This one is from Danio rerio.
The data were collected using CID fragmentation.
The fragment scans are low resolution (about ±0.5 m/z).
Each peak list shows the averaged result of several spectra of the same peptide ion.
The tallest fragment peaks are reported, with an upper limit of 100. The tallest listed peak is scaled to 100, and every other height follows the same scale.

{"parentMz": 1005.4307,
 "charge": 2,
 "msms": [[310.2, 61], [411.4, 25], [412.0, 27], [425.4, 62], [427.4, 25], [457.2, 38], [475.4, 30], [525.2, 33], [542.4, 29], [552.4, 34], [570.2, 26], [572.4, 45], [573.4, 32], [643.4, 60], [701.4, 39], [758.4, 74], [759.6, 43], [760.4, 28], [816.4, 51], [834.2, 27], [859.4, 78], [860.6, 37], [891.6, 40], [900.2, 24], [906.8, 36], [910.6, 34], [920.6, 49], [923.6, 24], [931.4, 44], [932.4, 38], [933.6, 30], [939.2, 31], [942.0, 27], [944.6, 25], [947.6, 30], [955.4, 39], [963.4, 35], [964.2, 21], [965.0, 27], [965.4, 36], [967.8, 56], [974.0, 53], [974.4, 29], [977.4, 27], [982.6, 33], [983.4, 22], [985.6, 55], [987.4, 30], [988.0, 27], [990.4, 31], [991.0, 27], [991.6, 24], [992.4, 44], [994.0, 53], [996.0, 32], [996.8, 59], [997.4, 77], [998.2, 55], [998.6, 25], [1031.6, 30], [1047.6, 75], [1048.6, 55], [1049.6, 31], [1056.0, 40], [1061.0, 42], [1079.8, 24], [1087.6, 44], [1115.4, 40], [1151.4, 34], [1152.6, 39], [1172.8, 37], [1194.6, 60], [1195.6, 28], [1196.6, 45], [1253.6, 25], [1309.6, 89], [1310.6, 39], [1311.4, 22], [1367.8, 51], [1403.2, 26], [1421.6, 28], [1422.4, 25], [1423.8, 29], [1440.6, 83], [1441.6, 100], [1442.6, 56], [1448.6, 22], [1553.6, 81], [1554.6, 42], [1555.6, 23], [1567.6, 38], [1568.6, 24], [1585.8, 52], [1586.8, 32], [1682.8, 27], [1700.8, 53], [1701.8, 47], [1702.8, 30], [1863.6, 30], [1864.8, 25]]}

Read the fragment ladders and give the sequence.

A precursor at m/z 1005.4307 with charge 2+ means a neutral mass of 2008.847 Da.

The y-ion series, read from the C-terminus, with a start of 19.018 (water plus a proton):
y2 310.2: +291.2 = a gap (could be K/Q + Y, in either order)
y3 425.4: +115.2 = D
y4 572.4: +147.0 = F
y5 643.4: +71.0 = A
y6 758.4: +115.0 = D
y7 859.4: +101.0 = T
y8 990.4: +131.0 = M
y9 1047.6: +57.2 = G
y10 1194.6: +147.0 = a mass that would fit F, or M(+15.99)
y11 1309.6: +115.0 = D
y12 1440.6: +131.0 = M
y13 1553.6: +113.0 = L/I
What is left from the last y ion to MH+: 456.3 = a gap, not read here

The b-ion series, read from the N-terminus, with a start of 1.007 (one proton):
b? 457.2: +456.2 = a gap, not read here
b? 570.2: +113.0 = L/I
b? 701.4: +131.2 = M
b? 816.4: +115.0 = D
b? 963.4: +147.0 = a mass that would fit F, or M(+15.99)
b? 1151.4: +188.0 = a gap (could be G + M, or S + T, in either order)
b? 1367.8: +216.4 = a gap (could be C + L/I, or D + T, or E + S, in either order)
b? 1585.8: +218.0 = a gap (could be A + F, or A + M(+15.99), or C + D, or M + S, in either order)
b? 1700.8: +115.0 = D
b? 1863.6: +162.8 = Y
Taking water and the last b ion from MH+ leaves 128.2 = K/Q

That gives <gap 456.2>LMD<gap 147.0>GMTDAFDY(K/Q); these steps do not settle the rest. I and L are not distinguished.

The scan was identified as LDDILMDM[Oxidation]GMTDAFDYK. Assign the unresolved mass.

LDDI weighs 456.222, for the gap of 456.2.
M[Oxidation] weighs 147.035, for the gap of 147.0.
Whole peptide: calculated 2008.847 Da, measured 2008.847.

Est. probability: 98%
Assignments:
1309.6: y11
1440.6: y12
1553.6: y13
859.4: y7
1047.6: y9
758.4: y6
425.4: y3
310.2: y2
643.4: y5
1194.6: y10
996.8: p-H2O++
1048.6: y9 13C
1700.8: b15
1585.8: b14
816.4: b7
1367.8: b12
1701.8: b15 13C
572.4: y4
759.6: y6 13C
1554.6: y13 13C
891.6: y15++
701.4: b6
1310.6: y11 13C
457.2: b4
860.6: y7 13C
963.4: b8
1151.4: b10
552.4: b5-H2O
1586.8: b14 13C
990.4: y8
1863.6: b16
542.4: a5
1195.6: y10 13C
1682.8: b15-H2O
834.2: y14++
570.2: b5